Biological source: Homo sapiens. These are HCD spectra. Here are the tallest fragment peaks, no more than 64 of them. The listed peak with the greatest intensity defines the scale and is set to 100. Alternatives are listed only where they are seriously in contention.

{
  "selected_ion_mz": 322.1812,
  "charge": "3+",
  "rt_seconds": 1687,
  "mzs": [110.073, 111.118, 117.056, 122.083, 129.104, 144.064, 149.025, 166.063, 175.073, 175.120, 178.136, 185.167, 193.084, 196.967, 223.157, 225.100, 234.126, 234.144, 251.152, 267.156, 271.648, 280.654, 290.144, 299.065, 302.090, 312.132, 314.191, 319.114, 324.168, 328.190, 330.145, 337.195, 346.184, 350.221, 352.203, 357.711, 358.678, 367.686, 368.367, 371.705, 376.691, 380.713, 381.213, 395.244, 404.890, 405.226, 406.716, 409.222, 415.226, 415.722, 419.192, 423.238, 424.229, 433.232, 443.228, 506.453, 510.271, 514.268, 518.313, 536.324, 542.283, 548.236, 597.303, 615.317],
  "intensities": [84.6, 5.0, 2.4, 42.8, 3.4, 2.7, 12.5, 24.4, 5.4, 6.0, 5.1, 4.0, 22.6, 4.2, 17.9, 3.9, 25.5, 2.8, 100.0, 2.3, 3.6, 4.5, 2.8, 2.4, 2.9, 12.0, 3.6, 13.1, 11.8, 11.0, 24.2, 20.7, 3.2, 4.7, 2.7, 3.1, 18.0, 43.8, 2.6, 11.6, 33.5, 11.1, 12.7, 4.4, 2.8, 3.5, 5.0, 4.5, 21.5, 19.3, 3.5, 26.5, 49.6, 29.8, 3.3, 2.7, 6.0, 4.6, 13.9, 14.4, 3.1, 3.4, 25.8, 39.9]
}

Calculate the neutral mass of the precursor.
963.522 Da, obtained as 3 × (m/z − 1.00728).

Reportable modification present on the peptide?
No.

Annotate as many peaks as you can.
251.152 LH internal, 110.073 H immonium, 424.229 y8-H2O++, 367.686 y7-H2O++, 615.317 y6+, 376.691 y7++, 433.232 y8++, 423.238 LHTA internal, 597.303 y6-H2O+, 330.145 y3+, 193.084 y2+, 223.157 LH-CO internal, 312.132 y3-H2O+, 175.073 y2-H2O+, 350.221 b3+, 514.268 y5+, 409.222 ALHS internal, 185.167 a2+, 225.100 HS internal, 443.228 y4+, 352.203 LHT internal

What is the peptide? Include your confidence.
VLHTALHSS
Posterior probability: 99%

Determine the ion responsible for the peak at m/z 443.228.
At m/z 443.228: y4+, corresponding to the last 4 residues (LHSS), charge 1+.

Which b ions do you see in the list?
b3.

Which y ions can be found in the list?
y2, y3, y4, y5, y6, y7 and y8.